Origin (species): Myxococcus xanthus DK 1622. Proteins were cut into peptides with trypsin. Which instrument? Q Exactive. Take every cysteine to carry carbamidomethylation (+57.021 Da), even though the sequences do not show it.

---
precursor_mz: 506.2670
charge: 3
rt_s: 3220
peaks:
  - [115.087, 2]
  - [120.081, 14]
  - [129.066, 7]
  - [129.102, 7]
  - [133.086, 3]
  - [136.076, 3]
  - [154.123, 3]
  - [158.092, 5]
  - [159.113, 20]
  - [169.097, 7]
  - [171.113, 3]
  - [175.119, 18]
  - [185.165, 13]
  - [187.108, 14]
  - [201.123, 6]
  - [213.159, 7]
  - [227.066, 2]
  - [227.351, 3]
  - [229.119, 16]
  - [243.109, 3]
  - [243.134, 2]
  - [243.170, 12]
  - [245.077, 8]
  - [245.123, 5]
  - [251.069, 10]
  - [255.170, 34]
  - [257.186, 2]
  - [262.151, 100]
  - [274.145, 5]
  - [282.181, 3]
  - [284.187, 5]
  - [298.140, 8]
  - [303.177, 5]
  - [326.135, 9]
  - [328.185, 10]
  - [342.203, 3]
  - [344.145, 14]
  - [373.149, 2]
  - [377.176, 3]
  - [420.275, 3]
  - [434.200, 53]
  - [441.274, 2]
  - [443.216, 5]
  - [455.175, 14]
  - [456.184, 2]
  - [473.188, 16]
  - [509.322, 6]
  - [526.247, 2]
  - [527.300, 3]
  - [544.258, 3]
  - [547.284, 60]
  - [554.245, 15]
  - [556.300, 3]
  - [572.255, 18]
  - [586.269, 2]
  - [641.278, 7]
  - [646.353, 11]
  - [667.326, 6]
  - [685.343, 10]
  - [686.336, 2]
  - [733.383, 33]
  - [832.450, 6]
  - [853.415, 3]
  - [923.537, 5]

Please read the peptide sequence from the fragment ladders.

The uncharged mass of the precursor at m/z 506.2670 (3+) is 1515.779 Da.

y ions, from the C-terminus, starting at water plus a proton (19.018):
y1 175.119: +156.101 = R
y2 262.151: +87.032 = S
y3 377.176: +115.025 = D
y4 434.200: +57.024 = G
y5 547.284: +113.084 = L/I
y6 646.353: +99.069 = V
y7 733.383: +87.030 = S
y8 832.450: +99.067 = V
Beyond the last y ion, up to the whole peptide (MH+): 684.34 = a gap that this step does not resolve

b ladder (N-terminus first), start = proton (1.007):
b2 245.077: +244.070 = maybe D + E, or M(+15.99) + P; order not shown
b3 344.145: +99.068 = V
b4 473.188: +129.043 = E
b5 572.255: +99.067 = V
b6 685.343: +113.088 = L/I

These steps get as far as {244.070}VEVLVSVLGDSR, leaving the gaps open. Each L may be isoleucine.

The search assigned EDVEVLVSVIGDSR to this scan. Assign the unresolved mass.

ED weighs 244.070, for the gap of 244.070.
Peptide mass: 1515.778 Da (calculated).

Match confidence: very strong
Peak annotations: y1-NH3 = 158.092 | int(VS-CO) = 159.113 | int(VS-H2O) = 169.097 | int(IG) = 171.113 | y1 = 175.119 | int(VL-CO) = 185.165 | int(VS) = 187.108 | int(VE-CO) = 201.123 | int(VL) = 213.159 | b2-H2O = 227.066 | int(VE) = 229.119 | b2 = 245.077 | y2-NH3 = 245.123 | y2 = 262.151 | y5 2+ = 274.145 | b3-H2O = 326.135 | int(VEV) = 328.185 | int(EVL) = 342.203 | b3 = 344.145 | y3 = 377.176 | y4 = 434.200 | int(DVEV) = 443.216 | b4-H2O = 455.175 | b4 = 473.188 | a5 = 544.258 | y5 = 547.284 | b5-H2O = 554.245 | b5 = 572.255 | y6 = 646.353 | b6-H2O = 667.326 | b6 = 685.343 | y7 = 733.383 | y8 = 832.450